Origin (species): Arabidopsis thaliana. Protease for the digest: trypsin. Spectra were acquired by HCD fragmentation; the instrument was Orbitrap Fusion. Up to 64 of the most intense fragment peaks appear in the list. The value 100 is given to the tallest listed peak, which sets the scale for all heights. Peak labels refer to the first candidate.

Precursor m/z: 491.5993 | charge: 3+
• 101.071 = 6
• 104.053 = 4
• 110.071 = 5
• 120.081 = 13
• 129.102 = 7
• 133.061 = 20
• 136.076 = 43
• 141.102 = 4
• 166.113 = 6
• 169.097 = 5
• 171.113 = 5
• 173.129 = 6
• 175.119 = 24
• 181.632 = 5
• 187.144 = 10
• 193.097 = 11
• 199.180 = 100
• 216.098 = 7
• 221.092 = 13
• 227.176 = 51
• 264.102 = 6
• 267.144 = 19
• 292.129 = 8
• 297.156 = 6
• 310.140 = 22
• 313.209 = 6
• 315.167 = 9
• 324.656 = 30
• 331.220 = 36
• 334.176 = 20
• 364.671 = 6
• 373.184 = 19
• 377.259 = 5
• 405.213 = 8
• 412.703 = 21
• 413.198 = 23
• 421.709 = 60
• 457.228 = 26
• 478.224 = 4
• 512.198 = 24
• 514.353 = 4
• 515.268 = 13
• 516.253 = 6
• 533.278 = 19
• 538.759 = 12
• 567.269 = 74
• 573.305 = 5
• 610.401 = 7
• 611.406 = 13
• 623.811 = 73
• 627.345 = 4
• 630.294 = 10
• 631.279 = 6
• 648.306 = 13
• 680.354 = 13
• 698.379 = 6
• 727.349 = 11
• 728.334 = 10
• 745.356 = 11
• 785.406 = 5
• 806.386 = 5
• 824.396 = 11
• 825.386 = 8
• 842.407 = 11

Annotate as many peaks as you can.
175.119 = y1 +R, 331.220 = y2 +R, 166.113 = y2 2+, 533.278 = y4 +SD, 267.144 = y4 2+, 648.306 = y5 +N(+0.98), 324.656 = y5 2+, 745.356 = y6 +P, 373.184 = y6 2+, 842.407 = y7 +P, 421.709 = y7 2+, 457.228 = y8 2+ +A, 538.759 = y9 2+ +Y, 567.269 = y10 2+ +G, 623.811 = y11 2+ +L, 680.354 = y12 2+ +L, 227.176 = b2 +LL, 313.209 = y2-H2O, 515.268 = y4-H2O, 516.253 = y4-NH3, 630.294 = y5-H2O, 631.279 = y5-NH3, 727.349 = y6-H2O, 728.334 = y6-NH3, 364.671 = y6-NH3 2+, 824.396 = y7-H2O, 825.386 = y7-NH3, 412.703 = y7-H2O 2+, 413.198 = y7-NH3 2+, 199.180 = a2, 141.102 = int. AP-CO, 169.097 = int. AP, 171.113 = int. LG, 193.097 = int. GY-CO, 221.092 = int. GY, 292.129 = int. GYA, 310.140 = int. PPN(+0.98), 334.176 = int. LGY, 405.213 = int. LGYA, 512.198 = int. PPN(+0.98)SD, 136.076 = imm(Y)

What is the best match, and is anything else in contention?
LLLGYAPPN(+0.98)SDRR
ID confidence: 0.99

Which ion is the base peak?
m/z 199.180 is labelled a2, which refers to the first 2 residues (LL), charge 1+, minus CO.